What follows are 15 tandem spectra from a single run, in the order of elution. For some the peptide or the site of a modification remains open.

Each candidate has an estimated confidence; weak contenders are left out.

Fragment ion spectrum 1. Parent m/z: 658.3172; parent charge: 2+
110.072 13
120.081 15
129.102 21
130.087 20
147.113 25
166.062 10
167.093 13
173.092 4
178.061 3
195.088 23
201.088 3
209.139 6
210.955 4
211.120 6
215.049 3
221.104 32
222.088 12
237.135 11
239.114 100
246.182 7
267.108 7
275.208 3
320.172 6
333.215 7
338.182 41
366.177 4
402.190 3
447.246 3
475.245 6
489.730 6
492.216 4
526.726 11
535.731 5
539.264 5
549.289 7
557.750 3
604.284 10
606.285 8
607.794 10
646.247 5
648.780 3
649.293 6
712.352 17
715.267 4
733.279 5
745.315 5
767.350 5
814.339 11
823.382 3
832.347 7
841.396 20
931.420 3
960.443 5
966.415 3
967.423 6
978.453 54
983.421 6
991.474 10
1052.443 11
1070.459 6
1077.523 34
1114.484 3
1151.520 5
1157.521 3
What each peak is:
239.11: b2
978.45: y8
338.18: b3
1077.52: y9
221.10: b2-H2O
147.11: y1
129.10: y1-H2O
130.09: y1-NH3
841.40: y7
712.35: y6
110.07: imm H
526.73: b9-H2O(2+)
237.14: internal HV
1052.44: b9-H2O
604.28: b5
607.79: y10(2+)
549.29: y5
333.22: y3
267.11: internal HE
246.18: y2
489.73: y8(2+)
209.14: internal HV-CO
1070.46: b9
211.12: a2
983.42: b8
475.25: b4
320.17: b3-H2O
535.73: b9(2+)
539.26: y9(2+)
767.35: b6
960.44: y8-H2O
1151.52: b10-H2O
366.18: internal VHE
492.22: b8(2+)
823.38: y7-H2O
447.25: a4
Leading candidate: THVHEYSESVK
Probability correct: 99%
Share of listed intensity explained: 75%
Bonds covered: 9 of 10
Species: Clostridioides difficile
Measured neutral mass: 1314.620 Da
Cleavage: one end was not made by the enzyme

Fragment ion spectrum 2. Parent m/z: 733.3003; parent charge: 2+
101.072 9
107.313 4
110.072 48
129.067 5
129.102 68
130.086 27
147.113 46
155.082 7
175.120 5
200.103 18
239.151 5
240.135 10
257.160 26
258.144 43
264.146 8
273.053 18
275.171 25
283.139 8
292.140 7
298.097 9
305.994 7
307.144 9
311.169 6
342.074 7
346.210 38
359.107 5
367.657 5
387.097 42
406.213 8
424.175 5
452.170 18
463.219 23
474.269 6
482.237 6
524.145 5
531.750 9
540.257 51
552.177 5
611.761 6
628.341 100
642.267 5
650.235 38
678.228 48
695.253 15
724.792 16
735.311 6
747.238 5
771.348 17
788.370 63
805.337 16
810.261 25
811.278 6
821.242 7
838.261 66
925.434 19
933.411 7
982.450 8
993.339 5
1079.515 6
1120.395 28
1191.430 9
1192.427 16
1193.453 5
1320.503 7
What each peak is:
628.34: y6
129.10: y1-H2O
838.26: b7
788.37: y7
540.26: y10(2+)
110.07: imm H
678.23: b6
147.11: y1
258.14: y2-NH3
387.10: b3
650.24: a6
346.21: y3
1120.40: b10
130.09: y1-NH3
257.16: y2-H2O
810.26: a7
275.17: y2
463.22: y8(2+)
925.43: y8
452.17: internal PGHC[Carbamidomethyl]
273.05: b2
200.10: internal QA
771.35: y7-NH3
724.79: precursor-NH3(2+)
298.10: internal HC[Carbamidomethyl]
1191.43: b11
101.07: imm Q
531.75: y10-NH3(2+)
982.45: y9
283.14: internal PGQ
292.14: internal PGH
155.08: internal PG
821.24: b7-NH3
482.24: internal PGQAQ
474.27: y4
1079.52: y10
524.15: b5-NH3
359.11: a3
Leading candidate: C[Pyro-carbamidomethyl]ENPGHC[Carbamidomethyl]PGQAQK
Probability correct: 75%
Measured neutral mass: 1464.586 Da

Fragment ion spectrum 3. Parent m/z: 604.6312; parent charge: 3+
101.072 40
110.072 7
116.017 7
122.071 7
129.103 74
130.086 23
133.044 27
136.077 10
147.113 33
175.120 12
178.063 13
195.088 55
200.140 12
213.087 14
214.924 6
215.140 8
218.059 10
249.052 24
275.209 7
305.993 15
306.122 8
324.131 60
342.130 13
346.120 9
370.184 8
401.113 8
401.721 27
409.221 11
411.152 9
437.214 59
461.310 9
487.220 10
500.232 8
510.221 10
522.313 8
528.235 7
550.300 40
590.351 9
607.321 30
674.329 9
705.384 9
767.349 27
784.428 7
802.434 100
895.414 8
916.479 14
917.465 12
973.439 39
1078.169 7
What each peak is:
802.43: y7
129.10: y1-H2O
324.13: b3
437.21: b4
195.09: b2
550.30: b5
101.07: imm Q
147.11: y1
607.32: b6
133.04: imm C(cam)
401.72: y7(2+)
767.35: b7
130.09: y1-NH3
916.48: y8
213.09: internal PD
342.13: internal PDE
409.22: a4
218.06: internal GC[Carbamidomethyl]
461.31: y4
705.38: y6
590.35: y5
346.12: internal GC[Carbamidomethyl]Q
306.12: b3-H2O
895.41: b8
275.21: y2
784.43: y7-H2O
110.07: imm H
528.24: internal PDESV
Leading candidate: GHEIIGC[Carbamidomethyl]QNPDESVKK as its M+1 isotope
Probability correct: 99%
Share of listed intensity explained: 76%
Bonds covered: 13 of 15
Species: Clostridioides difficile
Measured neutral mass: 1810.872 Da (M+1 peak)

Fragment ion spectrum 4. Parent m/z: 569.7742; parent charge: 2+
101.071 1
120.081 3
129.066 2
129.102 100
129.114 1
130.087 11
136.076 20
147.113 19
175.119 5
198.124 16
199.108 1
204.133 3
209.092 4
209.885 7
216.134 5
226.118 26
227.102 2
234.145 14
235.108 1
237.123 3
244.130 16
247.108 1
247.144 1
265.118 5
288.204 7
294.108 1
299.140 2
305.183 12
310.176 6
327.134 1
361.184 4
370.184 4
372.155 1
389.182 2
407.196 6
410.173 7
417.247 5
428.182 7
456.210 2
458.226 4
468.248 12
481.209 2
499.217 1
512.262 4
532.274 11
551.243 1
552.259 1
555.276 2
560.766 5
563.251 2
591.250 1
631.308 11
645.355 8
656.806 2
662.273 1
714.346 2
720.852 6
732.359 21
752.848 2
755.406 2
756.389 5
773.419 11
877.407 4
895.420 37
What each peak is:
129.10: y1-H2O
895.42: y7
226.12: b2-H2O
732.36: y6
136.08: imm Y
147.11: y1
244.13: b2
234.15: y2
305.18: y3
468.25: y4
631.31: y5
130.09: y1-NH3
428.18: internal YTY
410.17: internal YTY-H2O
407.20: b3
265.12: internal YT
560.77: precursor-H2O(2+)
216.13: a2
877.41: y7-H2O
512.26: y8(2+)
237.12: internal YT-CO
714.35: y6-H2O
389.18: b3-H2O
299.14: internal YY-CO
227.10: b2-NH3
499.22: internal TYYA
591.25: internal YTYY
247.11: internal YT-H2O
327.13: internal YY
235.11: internal YA
Leading candidate: N[Deamidated]KYTYYASK
Probability correct: 99%
Share of listed intensity explained: 73%
Bonds covered: 8 of 8
Species: Clostridioides difficile
Measured neutral mass: 1137.534 Da

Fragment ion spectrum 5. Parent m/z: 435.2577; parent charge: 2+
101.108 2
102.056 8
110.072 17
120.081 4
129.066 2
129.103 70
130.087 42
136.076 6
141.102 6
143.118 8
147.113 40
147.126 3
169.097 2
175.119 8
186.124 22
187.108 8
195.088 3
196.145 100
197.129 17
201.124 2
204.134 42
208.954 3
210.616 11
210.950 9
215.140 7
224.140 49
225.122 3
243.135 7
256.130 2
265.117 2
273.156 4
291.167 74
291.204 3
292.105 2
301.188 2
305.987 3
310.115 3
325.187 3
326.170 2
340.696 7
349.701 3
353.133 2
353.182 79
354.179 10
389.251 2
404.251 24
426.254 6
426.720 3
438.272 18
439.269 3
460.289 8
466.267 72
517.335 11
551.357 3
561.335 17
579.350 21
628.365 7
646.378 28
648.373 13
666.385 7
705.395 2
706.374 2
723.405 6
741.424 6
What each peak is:
353.18: b3
291.17: y3
466.27: b4
129.10: y1-H2O
224.14: b2-H2O
204.13: y2
130.09: y1-NH3
147.11: y1
404.25: y4
186.12: y2-H2O
579.35: b5
438.27: a4
561.34: b5-H2O
648.37: b6-H2O
517.34: y5
187.11: y2-NH3
628.37: y6
666.39: b6
426.25: precursor-H2O(2+)
723.41: b7
273.16: y3-H2O
551.36: a5
225.12: b2-NH3
325.19: a3
705.40: b7-H2O
101.11: imm K
201.12: internal IS
706.37: b7-NH3
Leading candidate: QLE[Dehydrated]IISGK
Probability correct: 30%
Measured neutral mass: 868.501 Da

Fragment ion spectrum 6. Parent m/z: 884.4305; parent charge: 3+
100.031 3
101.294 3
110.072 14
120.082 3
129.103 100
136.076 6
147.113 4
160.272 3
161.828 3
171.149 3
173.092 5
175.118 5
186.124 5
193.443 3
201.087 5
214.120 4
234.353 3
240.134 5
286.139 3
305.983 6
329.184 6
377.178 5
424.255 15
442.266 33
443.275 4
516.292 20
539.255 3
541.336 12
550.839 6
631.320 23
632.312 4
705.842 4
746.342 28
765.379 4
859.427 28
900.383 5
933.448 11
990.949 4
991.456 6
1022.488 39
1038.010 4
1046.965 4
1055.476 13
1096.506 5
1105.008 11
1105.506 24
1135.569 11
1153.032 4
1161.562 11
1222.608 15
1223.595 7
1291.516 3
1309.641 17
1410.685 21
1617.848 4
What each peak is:
1022.49: y8
442.27: b4
746.34: y6
859.43: y7
1105.51: y20(2+) 13C
631.32: y5
1410.69: y12
516.29: y4
1309.64: y11
1222.61: y10
424.26: b4-H2O
110.07: imm H
1055.48: y19(2+)
541.34: b5
933.45: y17(2+)
1105.01: y20(2+)
1135.57: y9
1161.56: y21(2+)
136.08: imm Y
329.18: b3
991.46: y18(2+) 13C
1096.51: y20-NH3(2+)
186.12: internal VN-CO
173.09: a2
175.12: y1
201.09: b2
705.84: y12(2+)
1153.03: y21-NH3(2+)
1046.97: y19-NH3(2+)
990.95: y18(2+)
765.38: y13-H2O(2+)
214.12: internal VN
120.08: imm F
Leading candidate: AEKLVEDGGFGHTSSLYIDDVNQR as its M+1 isotope
Probability correct: 99%
Share of listed intensity explained: 69%
Bonds covered: 16 of 23
Species: Clostridioides difficile
Measured neutral mass: 2650.270 Da (M+1 peak)

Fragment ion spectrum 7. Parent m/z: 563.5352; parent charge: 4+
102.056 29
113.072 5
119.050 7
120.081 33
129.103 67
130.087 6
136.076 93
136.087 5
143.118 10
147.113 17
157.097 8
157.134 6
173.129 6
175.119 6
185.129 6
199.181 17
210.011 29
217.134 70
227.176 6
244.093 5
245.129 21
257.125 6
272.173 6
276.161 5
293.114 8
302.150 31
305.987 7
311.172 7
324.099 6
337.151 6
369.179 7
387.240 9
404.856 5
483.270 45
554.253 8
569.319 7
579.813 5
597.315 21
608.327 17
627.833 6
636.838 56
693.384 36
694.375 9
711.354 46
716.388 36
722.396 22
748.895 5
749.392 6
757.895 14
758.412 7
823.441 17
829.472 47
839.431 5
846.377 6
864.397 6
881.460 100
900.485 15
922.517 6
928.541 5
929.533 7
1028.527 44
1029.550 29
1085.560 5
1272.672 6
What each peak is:
136.08: imm Y
129.10: a2
636.84: y11(2+)
829.47: y6
693.38: y12(2+)
716.39: y5
120.08: imm F
102.06: imm E
608.33: y10(2+)
147.11: y1
757.90: y13(2+)
157.10: b2
554.25: b7-H2O
293.11: internal EY
569.32: y4
257.13: internal GAGA
749.39: y13-NH3(2+)
130.09: y1-NH3
627.83: y11-H2O(2+)
1272.67: y11
846.38: b9-H2O
839.43: y14(2+)
748.90: y13-H2O(2+)
928.54: y7
276.16: y4-H2O(2+)
244.09: internal GGE
579.81: y9(2+)
Leading candidate: VGAGASEYELGGETVLFRHEK as its M+2 isotope
Probability correct: 99%
Share of listed intensity explained: 45%
Bonds covered: 12 of 20
Species: Clostridioides difficile
Measured neutral mass: 2250.112 Da (M+2 peak)

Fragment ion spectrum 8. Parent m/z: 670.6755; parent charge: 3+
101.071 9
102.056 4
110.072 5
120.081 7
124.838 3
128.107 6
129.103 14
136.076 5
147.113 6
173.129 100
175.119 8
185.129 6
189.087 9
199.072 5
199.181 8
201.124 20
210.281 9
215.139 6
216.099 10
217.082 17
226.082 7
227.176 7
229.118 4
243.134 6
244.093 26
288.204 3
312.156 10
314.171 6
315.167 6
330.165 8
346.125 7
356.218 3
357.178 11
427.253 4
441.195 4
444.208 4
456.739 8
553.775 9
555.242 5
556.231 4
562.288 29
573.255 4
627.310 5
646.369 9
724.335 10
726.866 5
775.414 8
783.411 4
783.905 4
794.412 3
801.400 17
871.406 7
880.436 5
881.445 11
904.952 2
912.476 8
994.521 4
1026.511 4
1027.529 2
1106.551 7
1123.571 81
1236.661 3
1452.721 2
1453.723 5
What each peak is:
173.13: a2
1123.57: y9
562.29: y9(2+)
244.09: internal NE
201.12: b2
217.08: internal DT
357.18: internal NEI
312.16: internal IDT-H2O
216.10: internal NE-CO
553.78: y9-NH3(2+)
646.37: y5
189.09: internal DT-CO
775.41: y6
330.17: internal IDT
199.18: internal II-CO
912.48: y7
175.12: y1
456.74: y7(2+)
226.08: internal NE-H2O
227.18: internal II
1106.55: y9-NH3
315.17: b3
243.13: internal EI
215.14: internal TI
199.07: internal DT-H2O
110.07: imm H
1453.72: y12 13C
726.87: y12(2+)
444.21: b4
102.06: imm E
229.12: internal ID
1026.51: y8
783.41: y13(2+)
1236.66: y10
288.20: y2
904.95: y15(2+)
1452.72: y12
Leading candidate: TVNEIDTIPNHENMIIR as its M+1 isotope
Probability correct: 99%
Share of listed intensity explained: 73%
Bonds covered: 12 of 16
Species: Clostridioides difficile
Measured neutral mass: 2009.005 Da (M+1 peak)

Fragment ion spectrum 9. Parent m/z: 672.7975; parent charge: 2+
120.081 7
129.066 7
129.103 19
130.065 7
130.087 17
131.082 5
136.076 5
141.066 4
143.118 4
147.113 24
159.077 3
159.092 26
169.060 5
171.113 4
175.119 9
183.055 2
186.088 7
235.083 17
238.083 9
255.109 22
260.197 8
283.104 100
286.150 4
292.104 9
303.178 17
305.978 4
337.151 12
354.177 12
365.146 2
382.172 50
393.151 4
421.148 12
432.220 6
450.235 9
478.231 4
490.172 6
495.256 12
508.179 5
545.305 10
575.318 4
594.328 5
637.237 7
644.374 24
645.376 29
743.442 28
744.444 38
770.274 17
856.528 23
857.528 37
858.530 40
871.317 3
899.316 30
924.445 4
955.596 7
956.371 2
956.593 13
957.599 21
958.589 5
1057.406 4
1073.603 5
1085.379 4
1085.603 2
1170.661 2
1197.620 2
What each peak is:
899.32: b8
159.09: imm W
147.11: y1
129.10: y1-H2O
130.09: y1-NH3
235.08: b2
770.27: b7
421.15: b4
292.10: b3
260.20: y2
120.08: imm F
637.24: b6-H2O
490.17: b5-H2O
508.18: b5
393.15: a4
924.45: y7
575.32: y4
871.32: a8
Leading candidate: HN[Ammonia-loss]GESFDEWIK
Probability correct: 70%
Measured neutral mass: 1343.580 Da

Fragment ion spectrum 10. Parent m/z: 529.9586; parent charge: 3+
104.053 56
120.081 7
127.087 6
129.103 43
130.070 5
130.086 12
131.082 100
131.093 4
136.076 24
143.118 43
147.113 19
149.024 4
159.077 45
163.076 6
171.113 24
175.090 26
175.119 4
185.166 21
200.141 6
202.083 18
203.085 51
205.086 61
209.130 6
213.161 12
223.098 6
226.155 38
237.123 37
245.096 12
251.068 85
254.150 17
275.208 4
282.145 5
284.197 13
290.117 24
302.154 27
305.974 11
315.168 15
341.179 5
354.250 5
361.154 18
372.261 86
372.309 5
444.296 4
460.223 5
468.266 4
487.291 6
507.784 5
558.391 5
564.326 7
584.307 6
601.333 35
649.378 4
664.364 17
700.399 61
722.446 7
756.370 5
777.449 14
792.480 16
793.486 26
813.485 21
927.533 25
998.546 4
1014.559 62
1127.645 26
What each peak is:
131.08: a2
372.26: y3
1014.56: y9
700.40: y6
104.05: imm M
203.09: internal AM
159.08: b2
129.10: y1-H2O
143.12: internal AV-CO
226.16: internal PK
601.33: y5
302.15: internal MAV
175.09: internal AM-CO
1127.65: y10
927.53: y8
171.11: internal AV
290.12: b3
185.17: internal VL-CO
813.49: y7
147.11: y1
202.08: internal SN
361.15: b4
315.17: internal LSN
284.20: internal AVL
213.16: internal VL
130.09: y1-NH3
564.33: y10(2+)
487.29: y4
584.31: y5-NH3
460.22: b5
756.37: b8-H2O
354.25: y3-H2O
507.78: y9(2+)
649.38: y12(2+)
275.21: y2
Leading candidate: SAMAVLSNIVNDPKK as its M+1 isotope
Probability correct: 99%
Share of listed intensity explained: 70%
Bonds covered: 13 of 14
Species: Clostridioides difficile
Measured neutral mass: 1586.854 Da (M+1 peak)

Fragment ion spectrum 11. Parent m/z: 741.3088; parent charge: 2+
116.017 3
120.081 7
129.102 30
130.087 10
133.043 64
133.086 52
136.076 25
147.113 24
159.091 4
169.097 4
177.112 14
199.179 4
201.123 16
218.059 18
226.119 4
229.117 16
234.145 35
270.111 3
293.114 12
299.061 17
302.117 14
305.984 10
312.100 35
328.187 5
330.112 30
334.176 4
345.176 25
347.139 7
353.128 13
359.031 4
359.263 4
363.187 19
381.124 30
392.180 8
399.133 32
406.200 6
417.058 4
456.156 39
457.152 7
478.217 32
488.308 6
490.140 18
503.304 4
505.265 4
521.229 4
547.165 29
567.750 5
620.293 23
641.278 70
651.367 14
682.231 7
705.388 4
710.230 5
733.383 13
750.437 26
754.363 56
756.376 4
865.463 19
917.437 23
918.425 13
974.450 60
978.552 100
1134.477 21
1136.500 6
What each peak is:
641.28: y5
133.04: a1
974.45: y8
754.36: y6
234.15: y2
478.22: y4
129.10: y1-H2O
381.12: internal C[Carbamidomethyl]GY
136.08: imm Y
345.18: y3-H2O
147.11: y1
917.44: y7
1134.48: y9
363.19: y3
130.09: y1-NH3
392.18: internal IYD
347.14: b3
567.75: y9(2+)
334.18: internal GYI
521.23: internal IYDE
Leading candidate: C[Carbamidomethyl]SVC[Carbamidomethyl]GYIYDESK as its M+1 isotope
Probability correct: 99%
Share of listed intensity explained: 45%
Bonds covered: 9 of 11
Species: Clostridioides difficile
Measured neutral mass: 1480.603 Da (M+1 peak)

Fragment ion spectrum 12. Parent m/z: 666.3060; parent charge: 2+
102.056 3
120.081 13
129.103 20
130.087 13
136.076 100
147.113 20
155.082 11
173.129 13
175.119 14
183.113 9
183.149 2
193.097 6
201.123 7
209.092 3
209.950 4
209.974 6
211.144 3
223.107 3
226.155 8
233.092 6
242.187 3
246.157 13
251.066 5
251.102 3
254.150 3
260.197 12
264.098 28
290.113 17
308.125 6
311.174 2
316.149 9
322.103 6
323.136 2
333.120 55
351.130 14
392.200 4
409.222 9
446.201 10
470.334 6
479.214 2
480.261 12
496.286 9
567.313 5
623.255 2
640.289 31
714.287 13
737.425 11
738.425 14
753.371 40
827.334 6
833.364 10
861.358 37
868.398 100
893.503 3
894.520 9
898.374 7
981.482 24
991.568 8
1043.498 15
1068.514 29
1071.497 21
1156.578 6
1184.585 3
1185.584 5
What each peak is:
136.08: imm Y
868.40: y7
333.12: b3-H2O
753.37: y6
640.29: y5
1068.51: y9
264.10: b2
981.48: y8
175.12: y1
351.13: b3
173.13: internal SI-CO
246.16: y2
480.26: y4
446.20: b4-H2O
183.11: internal SI-H2O
316.15: internal SID
409.22: y3
201.12: internal SI
233.09: internal YS-H2O
223.11: internal YS-CO
251.10: internal YS
623.26: y5-NH3
323.14: a3
479.21: internal YSID
Leading candidate: [Carbamyl]-GYSIDLC[Carbamidomethyl]AYAR
Probability correct: 85%
Share of listed intensity explained: 60%
Bonds covered: 9 of 10
Measured neutral mass: 1330.597 Da

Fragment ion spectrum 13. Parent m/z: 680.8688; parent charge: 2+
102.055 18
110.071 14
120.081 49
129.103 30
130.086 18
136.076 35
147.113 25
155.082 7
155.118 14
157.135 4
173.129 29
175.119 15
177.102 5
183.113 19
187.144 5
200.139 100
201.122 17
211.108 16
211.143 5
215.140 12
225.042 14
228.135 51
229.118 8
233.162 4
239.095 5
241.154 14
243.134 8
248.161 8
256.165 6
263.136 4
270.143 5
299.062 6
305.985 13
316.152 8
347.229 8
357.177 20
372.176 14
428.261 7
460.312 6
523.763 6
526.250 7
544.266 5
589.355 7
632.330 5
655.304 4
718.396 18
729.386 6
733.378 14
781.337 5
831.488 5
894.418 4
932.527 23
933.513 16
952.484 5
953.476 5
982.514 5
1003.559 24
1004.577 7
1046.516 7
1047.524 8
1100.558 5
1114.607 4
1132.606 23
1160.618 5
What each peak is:
200.14: a2
228.14: b2
129.10: y1-H2O
173.13: internal VT-CO
147.11: y1
1003.56: y9
1132.61: y10
932.53: y8
357.18: b3
183.11: internal VT-H2O
130.09: y1-NH3
102.06: imm E
718.40: y6
201.12: internal VT
211.11: b2-NH3
372.18: internal IEE
215.14: internal TI
347.23: y3
248.16: y2
243.13: internal LE
589.36: y5
460.31: y4
187.14: internal TI-CO
831.49: y7
1114.61: y10-H2O
Leading candidate: NLEATIEEIVTK as its M+1 isotope
Probability correct: 90%
Share of listed intensity explained: 58%
Bonds covered: 10 of 11
Species: Clostridioides difficile
Measured neutral mass: 1359.723 Da (M+1 peak)

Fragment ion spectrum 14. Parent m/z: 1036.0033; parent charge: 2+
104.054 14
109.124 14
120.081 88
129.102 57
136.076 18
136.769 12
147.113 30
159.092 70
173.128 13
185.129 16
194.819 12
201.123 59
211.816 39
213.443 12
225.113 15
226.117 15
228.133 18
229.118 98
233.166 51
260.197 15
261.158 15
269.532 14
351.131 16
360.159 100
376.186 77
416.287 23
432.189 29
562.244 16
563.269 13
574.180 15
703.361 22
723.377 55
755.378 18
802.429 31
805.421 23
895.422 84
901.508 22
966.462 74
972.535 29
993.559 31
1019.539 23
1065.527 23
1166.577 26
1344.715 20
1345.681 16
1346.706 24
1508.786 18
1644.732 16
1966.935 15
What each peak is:
360.16: b3
229.12: b2
201.12: a2
129.10: y1-H2O
802.43: y8
147.11: y1
972.54: y10
416.29: y4
703.36: y7
901.51: y9
1344.72: y14
136.08: imm Y
562.24: b5
260.20: y2
104.05: imm M
Leading candidate: DIMMAYGDSLAVVGDDGVIK as its M+2 isotope
Probability correct: 99%
Share of listed intensity explained: 36%
Bonds covered: 11 of 19
Species: Clostridioides difficile
Measured neutral mass: 2069.992 Da (M+2 peak)

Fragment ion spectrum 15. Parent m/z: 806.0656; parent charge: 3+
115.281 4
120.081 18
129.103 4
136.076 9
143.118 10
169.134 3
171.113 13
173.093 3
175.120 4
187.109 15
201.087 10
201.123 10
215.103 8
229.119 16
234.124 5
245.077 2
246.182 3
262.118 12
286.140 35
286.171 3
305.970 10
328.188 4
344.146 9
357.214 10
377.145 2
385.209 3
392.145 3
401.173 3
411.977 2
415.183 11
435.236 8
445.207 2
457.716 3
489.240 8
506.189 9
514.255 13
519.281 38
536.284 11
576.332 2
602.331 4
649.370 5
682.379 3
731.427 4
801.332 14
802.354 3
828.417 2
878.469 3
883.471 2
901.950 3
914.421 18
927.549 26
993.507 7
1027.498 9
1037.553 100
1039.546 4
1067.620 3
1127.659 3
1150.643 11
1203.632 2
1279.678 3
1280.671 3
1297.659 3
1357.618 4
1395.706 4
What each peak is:
1037.55: y9
519.28: y9(2+)
286.14: b3
120.08: imm F
229.12: internal VE
187.11: internal DV-CO
514.26: b5
171.11: b2
262.12: internal FN
536.28: y4
415.18: internal ADVE
1150.64: y10
201.12: internal VE-CO
143.12: a2
357.21: a4
344.15: internal DVE
136.08: imm Y
506.19: internal NFDE
435.24: y3
215.10: internal DV
649.37: y5
234.12: internal FN-CO
328.19: internal VEV
175.12: y1
392.15: internal FDE
1280.67: y11 13C
385.21: b4
1279.68: y11
901.95: y15(2+)
883.47: y7
377.15: internal NFD
828.42: y14(2+)
245.08: internal DE
Leading candidate: VADVEVFNFDEIPGPHITPYR as its M+1 isotope
Probability correct: 85%
Lower-ranked matches: VADVEVFN[Deamidated]FDEIPGPHITPYR - 5%
Either deamidation, or the instrument picked a heavier isotope.
Share of listed intensity explained: 70%
Bonds covered: 14 of 20
Species: Clostridioides difficile
Measured neutral mass: 2415.175 Da (M+1 peak)

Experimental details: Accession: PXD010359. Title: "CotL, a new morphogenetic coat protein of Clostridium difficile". Species of origin: Clostridioides difficile 630. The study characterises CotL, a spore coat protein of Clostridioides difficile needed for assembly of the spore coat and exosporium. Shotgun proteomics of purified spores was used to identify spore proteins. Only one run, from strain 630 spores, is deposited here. The digesting enzyme was trypsin. The fragmentation method was HCD, and the measurements were made on Q Exactive HF.